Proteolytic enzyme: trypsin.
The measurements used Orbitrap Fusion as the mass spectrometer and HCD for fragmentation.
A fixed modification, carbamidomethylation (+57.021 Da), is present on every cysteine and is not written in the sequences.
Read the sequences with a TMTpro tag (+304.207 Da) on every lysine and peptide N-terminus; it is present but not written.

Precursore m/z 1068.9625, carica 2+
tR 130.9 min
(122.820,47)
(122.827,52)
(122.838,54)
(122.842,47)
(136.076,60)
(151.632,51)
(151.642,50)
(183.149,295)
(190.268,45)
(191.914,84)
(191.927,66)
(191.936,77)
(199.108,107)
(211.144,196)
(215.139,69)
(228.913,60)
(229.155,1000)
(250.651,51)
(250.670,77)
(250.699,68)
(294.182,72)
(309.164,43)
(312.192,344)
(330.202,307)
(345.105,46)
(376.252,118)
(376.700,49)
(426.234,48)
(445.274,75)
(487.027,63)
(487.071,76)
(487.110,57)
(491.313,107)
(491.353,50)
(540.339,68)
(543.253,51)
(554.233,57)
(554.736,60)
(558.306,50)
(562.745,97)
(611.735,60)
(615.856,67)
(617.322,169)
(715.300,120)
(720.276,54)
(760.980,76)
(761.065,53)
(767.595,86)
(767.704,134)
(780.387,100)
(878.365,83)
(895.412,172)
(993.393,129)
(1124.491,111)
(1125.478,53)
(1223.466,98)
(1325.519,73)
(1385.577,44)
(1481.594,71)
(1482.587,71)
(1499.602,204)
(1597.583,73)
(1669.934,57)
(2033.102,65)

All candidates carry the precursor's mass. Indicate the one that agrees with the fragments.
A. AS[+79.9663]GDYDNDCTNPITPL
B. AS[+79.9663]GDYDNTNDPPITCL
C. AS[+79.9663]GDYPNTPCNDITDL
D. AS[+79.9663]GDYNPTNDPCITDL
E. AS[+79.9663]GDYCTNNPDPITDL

A (AS[+79.9663]GDYDNDCTNPITPL).

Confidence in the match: secure
Fragment matches: y2 +PL (229.155), y3 +T (330.202), y5 +PI (540.339), b1 +A (376.252), b2 +S[+79.9663] (543.253), b4 +GD (715.300), b5 +Y (878.365), b6 +D (993.393), b11 (1597.583), y2-18 (211.144), y3-18 (312.192), b2-98 (445.274), b4-98 (617.322), b5-98 (780.387), b6-98 (895.412), b8-98 (1124.491), b10-98 (1385.577), b11-98 (1499.602), internal TP (199.108), internal IT (215.139), internal DND (345.105), internal TNPI (426.234), immonium Y (136.076)